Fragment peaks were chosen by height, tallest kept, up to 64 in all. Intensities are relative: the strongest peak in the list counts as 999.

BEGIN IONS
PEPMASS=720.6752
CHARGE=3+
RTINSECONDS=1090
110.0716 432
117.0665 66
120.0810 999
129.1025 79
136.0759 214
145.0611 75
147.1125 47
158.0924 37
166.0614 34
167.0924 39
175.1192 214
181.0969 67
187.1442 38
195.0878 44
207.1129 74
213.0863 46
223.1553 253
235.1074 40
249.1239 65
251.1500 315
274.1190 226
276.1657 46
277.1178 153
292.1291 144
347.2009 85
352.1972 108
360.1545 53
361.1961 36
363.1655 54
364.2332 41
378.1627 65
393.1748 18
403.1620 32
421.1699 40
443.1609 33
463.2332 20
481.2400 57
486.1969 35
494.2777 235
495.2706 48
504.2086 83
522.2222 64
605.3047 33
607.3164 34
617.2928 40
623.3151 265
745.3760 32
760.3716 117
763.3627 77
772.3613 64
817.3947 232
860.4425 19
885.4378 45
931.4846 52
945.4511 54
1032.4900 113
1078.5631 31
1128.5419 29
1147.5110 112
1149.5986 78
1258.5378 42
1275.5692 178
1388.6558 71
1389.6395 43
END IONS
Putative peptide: GSFETIHIQDSQGHEFATR (high, 99%)
PTMs: none
Explained intensity: 84%
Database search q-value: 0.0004
Residues whose order the peaks leave open: G1-S2
What each peak is: 175.1192 -> y1 +R, 276.1657 -> y2 +T, 347.2009 -> y3 +A, 494.2777 -> y4 +F, 623.3151 -> y5 +E, 760.3716 -> y6 +H, 817.3947 -> y7 +G, 945.4511 -> y8 +Q, 1032.4900 -> y9 +S, 1147.5110 -> y10 +D, 1275.5692 -> y11 +Q, 1388.6558 -> y12 +I, 763.3627 -> y13++ +H, 145.0611 -> b2 +GS, 292.1291 -> b3 +F, 421.1699 -> b4 +E, 522.2222 -> b5 +T, 772.3613 -> b7 +IH, 885.4378 -> b8 +I, 1128.5419 -> b10 +QD, 158.0924 -> y1-NH3, 605.3047 -> y5-H2O, 1258.5378 -> y11-NH3, 274.1190 -> b3-H2O, 403.1620 -> b4-H2O, 504.2086 -> b5-H2O, 617.2928 -> b6-H2O, 117.0665 -> a2, 393.1748 -> a4, 167.0924 -> int(GH-CO), 195.0878 -> int(GH), 207.1129 -> int(SF-CO), 223.1553 -> int(IH-CO), 235.1074 -> int(SF), 249.1239 -> int(FE-CO), 251.1500 -> int(IH), 277.1178 -> int(FE), 352.1972 -> int(TIH), 360.1545 -> int(FET-H2O), 364.2332 -> int(IHI), 378.1627 -> int(FET), 481.2400 -> int(ETIH), 110.0716 -> H immonium, 120.0810 -> F immonium

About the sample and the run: Peptides were generated by digestion with trypsin. The peptides were measured on Q Exactive.